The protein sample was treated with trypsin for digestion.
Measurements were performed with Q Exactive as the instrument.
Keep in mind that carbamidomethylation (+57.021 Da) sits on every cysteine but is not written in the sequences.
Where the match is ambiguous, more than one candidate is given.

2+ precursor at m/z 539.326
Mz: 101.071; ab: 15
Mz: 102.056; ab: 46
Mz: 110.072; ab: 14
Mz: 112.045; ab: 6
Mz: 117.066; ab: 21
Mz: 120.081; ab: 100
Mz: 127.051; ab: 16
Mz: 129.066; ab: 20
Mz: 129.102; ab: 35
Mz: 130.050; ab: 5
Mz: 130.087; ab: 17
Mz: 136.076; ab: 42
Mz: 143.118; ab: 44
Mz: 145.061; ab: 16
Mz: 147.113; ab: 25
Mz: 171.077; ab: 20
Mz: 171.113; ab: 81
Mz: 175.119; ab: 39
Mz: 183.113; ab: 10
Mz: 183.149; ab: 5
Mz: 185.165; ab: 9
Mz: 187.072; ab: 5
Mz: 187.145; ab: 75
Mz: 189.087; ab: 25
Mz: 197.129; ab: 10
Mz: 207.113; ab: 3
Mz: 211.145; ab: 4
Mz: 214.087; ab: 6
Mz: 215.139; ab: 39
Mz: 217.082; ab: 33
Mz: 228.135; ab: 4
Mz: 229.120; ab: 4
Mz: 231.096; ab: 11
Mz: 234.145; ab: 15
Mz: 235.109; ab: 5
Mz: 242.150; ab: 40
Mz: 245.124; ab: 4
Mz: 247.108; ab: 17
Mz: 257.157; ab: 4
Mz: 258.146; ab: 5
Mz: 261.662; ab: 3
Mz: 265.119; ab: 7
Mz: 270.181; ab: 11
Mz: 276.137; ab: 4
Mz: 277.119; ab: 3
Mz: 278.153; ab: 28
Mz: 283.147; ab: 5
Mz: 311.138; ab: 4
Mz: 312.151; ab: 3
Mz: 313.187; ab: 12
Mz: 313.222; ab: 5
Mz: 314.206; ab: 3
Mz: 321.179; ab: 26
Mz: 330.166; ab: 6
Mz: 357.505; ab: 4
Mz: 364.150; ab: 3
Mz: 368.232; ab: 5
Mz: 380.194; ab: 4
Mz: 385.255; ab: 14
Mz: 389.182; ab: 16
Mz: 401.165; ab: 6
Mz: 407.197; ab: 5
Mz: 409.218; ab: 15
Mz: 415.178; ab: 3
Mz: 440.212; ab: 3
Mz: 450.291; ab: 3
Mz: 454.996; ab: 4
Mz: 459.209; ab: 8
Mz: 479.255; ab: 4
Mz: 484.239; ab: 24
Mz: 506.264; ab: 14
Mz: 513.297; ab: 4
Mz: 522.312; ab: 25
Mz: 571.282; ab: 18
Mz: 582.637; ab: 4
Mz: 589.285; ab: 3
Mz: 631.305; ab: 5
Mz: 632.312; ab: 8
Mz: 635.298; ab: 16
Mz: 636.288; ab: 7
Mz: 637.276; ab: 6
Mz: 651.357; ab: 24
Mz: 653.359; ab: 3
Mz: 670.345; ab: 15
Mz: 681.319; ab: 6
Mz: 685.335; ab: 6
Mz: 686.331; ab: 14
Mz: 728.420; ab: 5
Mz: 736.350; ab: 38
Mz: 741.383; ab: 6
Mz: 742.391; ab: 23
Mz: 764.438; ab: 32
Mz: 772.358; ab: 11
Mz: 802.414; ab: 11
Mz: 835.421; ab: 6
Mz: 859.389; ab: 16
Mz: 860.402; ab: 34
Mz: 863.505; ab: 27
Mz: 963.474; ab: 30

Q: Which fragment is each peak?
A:
immonium E	102.056
immonium H	110.072
y1	175.119
a2	187.145
b2-H2O	197.129
b2	215.139
y4++	261.662
b3	314.206
y3-NH3	368.232
y3	385.255
y4	522.312
y5	651.357
y6	764.438
y7	863.505

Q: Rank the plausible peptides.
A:
#1 TLVIEHPIR 99%

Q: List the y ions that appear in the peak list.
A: y1, y3, y4, y5, y6 and y7.

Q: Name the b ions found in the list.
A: b2 and b3.

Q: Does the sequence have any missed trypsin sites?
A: Missed sites: 0.